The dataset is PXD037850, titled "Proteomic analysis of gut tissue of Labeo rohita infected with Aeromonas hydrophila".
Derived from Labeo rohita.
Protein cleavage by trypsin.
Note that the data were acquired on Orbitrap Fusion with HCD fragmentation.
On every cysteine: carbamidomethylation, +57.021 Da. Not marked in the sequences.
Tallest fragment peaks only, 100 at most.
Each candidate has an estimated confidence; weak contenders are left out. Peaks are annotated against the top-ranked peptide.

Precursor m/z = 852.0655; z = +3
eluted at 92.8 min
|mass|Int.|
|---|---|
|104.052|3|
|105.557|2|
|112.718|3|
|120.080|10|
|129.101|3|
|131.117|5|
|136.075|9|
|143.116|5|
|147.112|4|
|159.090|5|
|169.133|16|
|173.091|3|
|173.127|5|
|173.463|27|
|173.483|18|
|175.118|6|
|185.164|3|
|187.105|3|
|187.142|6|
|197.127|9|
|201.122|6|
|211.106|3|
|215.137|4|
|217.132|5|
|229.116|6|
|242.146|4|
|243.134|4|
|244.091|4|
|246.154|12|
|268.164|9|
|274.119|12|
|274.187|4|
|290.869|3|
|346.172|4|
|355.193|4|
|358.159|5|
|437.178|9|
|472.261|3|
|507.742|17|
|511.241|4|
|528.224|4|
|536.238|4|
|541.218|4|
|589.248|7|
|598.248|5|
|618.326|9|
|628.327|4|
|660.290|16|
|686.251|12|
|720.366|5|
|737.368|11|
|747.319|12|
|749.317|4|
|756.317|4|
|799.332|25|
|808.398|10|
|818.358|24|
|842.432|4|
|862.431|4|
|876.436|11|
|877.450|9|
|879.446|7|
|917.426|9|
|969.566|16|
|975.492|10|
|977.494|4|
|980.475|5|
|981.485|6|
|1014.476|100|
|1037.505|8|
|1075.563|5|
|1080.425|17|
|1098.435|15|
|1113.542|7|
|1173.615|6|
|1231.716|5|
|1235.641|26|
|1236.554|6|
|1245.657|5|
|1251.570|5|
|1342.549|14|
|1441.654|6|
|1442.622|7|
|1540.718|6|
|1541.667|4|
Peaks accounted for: 120.080 (F immonium); 169.133 (internal-VP-CO); 175.118 (y1); 197.127 (internal-VP); 246.154 (y2); 268.164 (internal-PVA); 355.193 (internal-PVAS); 507.742 (y10++); 541.218 (b9-NH3++); 589.248 (b10-H2O++); 598.248 (b10++); 660.290 (y6); 686.251 (b5); 720.366 (y14-NH3++); 747.319 (y7); 799.332 (b6); 818.358 (y8); 917.426 (y9); 1014.476 (y10); 1080.425 (b9-H2O); 1098.435 (b9); 1113.542 (y11); 1342.549 (b11); 1540.718 (b13)
Peptide call: [Carbamyl]-FNDEHIPDSPFVVPVASPSDDAR
Estimated confidence: leaning, 80%
Competing matches: n/a